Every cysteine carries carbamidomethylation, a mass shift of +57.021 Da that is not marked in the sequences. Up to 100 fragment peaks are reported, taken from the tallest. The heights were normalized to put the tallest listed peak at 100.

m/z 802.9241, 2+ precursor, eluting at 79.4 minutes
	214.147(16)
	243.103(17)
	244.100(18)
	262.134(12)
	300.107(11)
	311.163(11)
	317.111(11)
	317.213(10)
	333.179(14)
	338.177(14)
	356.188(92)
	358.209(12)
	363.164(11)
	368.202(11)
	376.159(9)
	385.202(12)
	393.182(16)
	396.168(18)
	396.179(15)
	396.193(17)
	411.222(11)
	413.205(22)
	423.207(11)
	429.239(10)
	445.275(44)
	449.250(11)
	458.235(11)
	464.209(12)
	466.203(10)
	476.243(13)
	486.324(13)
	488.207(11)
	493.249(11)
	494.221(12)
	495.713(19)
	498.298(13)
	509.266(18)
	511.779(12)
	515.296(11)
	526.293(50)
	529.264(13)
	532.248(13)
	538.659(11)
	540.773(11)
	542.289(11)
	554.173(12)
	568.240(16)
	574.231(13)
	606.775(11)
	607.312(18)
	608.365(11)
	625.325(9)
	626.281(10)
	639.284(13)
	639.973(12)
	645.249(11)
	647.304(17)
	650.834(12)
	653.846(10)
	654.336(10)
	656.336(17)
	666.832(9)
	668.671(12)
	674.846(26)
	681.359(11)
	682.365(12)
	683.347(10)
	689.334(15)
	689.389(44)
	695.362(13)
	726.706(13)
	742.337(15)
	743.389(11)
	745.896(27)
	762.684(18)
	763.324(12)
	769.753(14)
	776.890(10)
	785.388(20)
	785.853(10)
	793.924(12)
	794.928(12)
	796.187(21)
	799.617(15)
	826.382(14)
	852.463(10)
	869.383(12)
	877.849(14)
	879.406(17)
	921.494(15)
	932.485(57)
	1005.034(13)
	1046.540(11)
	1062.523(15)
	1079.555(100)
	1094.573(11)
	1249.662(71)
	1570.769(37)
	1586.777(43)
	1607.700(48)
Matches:
- NQLGLFENPFAGIGK	99%
Modified residues: none
Precursor mass error: -1.4 ppm
Explained intensity: 39%
Bond coverage: 9 of 14
Residues whose order the peaks leave open: E7-N8, P9-F10, A11-G12, I13-K15
Annotation: 243.103 (b2+), 317.213 (y3+), 338.177 (b3-H2O+), 356.188 (b3+), 396.193 (b4-NH3+), 413.205 (b4+), 445.275 (y5+), 458.235 (y9-NH3++), 488.207 (int. FENP), 498.298 (a5+), 509.266 (b5-NH3+), 526.293 (b5+), 625.325 (y12++), 656.336 (b6-NH3+), 689.389 (y7+), 745.896 (y14++), 785.388 (b7-NH3+), 793.924 (precursor-H2O++), 932.485 (y9+), 1062.523 (y10-NH3+), 1079.555 (y10+), 1249.662 (y12+)

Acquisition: The digesting enzyme was trypsin.